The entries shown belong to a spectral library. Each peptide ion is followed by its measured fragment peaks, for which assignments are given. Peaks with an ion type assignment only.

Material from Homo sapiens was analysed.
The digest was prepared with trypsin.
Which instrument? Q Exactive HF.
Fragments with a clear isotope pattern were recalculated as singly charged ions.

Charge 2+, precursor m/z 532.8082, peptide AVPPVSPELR
158.092;8 = y(1)-NH3,
169.133;16 = internal VP-CO,
171.112;7 = b(2),
175.119;48 = y(1),
197.128;13 = internal VP,
215.139;20 = internal EL-CO,
243.134;14 = internal EL,
288.202;39 = y(2),
514.294;10 = y(4),
601.328;34 = y(5),
700.399;26 = y(6),
797.450;100 = y(7),
894.503;80 = y(8)
Conf.: very strong, 99%